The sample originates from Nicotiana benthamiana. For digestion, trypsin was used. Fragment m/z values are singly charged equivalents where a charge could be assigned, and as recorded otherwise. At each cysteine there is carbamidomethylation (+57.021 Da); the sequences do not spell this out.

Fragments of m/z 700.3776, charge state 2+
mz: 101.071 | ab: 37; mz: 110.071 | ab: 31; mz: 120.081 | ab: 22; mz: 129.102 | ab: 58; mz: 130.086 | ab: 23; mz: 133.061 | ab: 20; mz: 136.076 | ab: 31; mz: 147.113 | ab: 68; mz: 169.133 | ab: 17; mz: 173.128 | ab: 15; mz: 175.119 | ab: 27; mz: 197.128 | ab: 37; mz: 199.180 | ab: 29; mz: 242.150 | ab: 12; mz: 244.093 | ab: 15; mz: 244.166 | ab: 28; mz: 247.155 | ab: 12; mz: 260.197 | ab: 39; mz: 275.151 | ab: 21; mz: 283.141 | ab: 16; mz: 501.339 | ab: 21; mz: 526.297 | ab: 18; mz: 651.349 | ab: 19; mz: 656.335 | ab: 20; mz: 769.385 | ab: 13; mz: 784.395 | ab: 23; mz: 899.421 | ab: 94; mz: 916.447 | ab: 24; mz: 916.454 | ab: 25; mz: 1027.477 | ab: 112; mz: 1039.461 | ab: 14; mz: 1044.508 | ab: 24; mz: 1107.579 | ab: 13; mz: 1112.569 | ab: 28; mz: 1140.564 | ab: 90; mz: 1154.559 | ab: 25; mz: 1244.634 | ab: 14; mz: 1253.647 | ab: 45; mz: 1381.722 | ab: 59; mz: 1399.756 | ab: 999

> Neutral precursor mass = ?
M = (m/z − 1.00728) × 2 = 1398.741 Da.

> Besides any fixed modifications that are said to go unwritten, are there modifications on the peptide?
No.

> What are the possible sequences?
GREEALQDQLLK
Confidence in the match: very high, 99%

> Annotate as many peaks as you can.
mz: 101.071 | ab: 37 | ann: immonium Q; mz: 110.071 | ab: 31 | ann: n/a; mz: 120.081 | ab: 22 | ann: n/a; mz: 129.102 | ab: 58 | ann: y1-18; mz: 130.086 | ab: 23 | ann: y1-17; mz: 133.061 | ab: 20 | ann: n/a; mz: 136.076 | ab: 31 | ann: n/a; mz: 147.113 | ab: 68 | ann: y1; mz: 169.133 | ab: 17 | ann: n/a; mz: 173.128 | ab: 15 | ann: n/a; mz: 175.119 | ab: 27 | ann: n/a; mz: 197.128 | ab: 37 | ann: n/a; mz: 199.180 | ab: 29 | ann: n/a; mz: 242.150 | ab: 12 | ann: n/a; mz: 244.093 | ab: 15 | ann: n/a; mz: 244.166 | ab: 28 | ann: n/a; mz: 247.155 | ab: 12 | ann: n/a; mz: 260.197 | ab: 39 | ann: y2; mz: 275.151 | ab: 21 | ann: n/a; mz: 283.141 | ab: 16 | ann: n/a; mz: 501.339 | ab: 21 | ann: y4; mz: 526.297 | ab: 18 | ann: n/a; mz: 651.349 | ab: 19 | ann: n/a; mz: 656.335 | ab: 20 | ann: b6; mz: 769.385 | ab: 13 | ann: n/a; mz: 784.395 | ab: 23 | ann: b7; mz: 899.421 | ab: 94 | ann: b8; mz: 916.447 | ab: 24 | ann: n/a; mz: 916.454 | ab: 25 | ann: n/a; mz: 1027.477 | ab: 112 | ann: b9; mz: 1039.461 | ab: 14 | ann: n/a; mz: 1044.508 | ab: 24 | ann: n/a; mz: 1107.579 | ab: 13 | ann: n/a; mz: 1112.569 | ab: 28 | ann: a10; mz: 1140.564 | ab: 90 | ann: b10; mz: 1154.559 | ab: 25 | ann: n/a; mz: 1244.634 | ab: 14 | ann: n/a; mz: 1253.647 | ab: 45 | ann: b11; mz: 1381.722 | ab: 59 | ann: n/a; mz: 1399.756 | ab: 999 | ann: precursor

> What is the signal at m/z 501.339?
m/z 501.339: y4, the last 4 residues (QLLK), charge 1+.

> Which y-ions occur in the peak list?
y1, y2 and y4.